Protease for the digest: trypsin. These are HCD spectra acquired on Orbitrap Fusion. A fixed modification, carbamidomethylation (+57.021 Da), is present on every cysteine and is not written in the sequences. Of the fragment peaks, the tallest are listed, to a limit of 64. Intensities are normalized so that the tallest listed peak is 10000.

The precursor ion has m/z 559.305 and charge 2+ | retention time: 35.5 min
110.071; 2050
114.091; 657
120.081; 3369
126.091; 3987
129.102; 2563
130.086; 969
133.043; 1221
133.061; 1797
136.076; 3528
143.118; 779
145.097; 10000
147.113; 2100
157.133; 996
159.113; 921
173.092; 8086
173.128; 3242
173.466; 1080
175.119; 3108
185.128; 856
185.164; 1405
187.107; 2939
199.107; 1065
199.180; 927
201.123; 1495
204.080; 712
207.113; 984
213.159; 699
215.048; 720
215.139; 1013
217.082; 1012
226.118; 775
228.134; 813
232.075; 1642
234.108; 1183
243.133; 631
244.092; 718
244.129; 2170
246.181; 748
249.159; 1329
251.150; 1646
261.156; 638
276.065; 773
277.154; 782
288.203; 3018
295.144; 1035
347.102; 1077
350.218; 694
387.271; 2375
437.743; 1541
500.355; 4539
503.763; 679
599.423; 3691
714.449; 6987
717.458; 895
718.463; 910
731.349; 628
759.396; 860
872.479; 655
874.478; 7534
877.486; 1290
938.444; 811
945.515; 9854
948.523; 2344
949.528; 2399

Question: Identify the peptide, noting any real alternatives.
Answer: TAACDVLVIR
Probability correct: 99%

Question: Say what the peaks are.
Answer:
133.043 immonium C(cam)
145.097 a2
173.092 b2
175.119 y1
185.164 int. VL-CO
204.080 int. AC-CO
213.159 int. VL
226.118 b3-H2O
232.075 int. AC
244.129 b3
276.065 int. CD
288.203 y2
347.102 int. ACD
387.271 y3
437.743 y7++
500.355 y4
599.423 y5
714.449 y6
874.478 y7
945.515 y8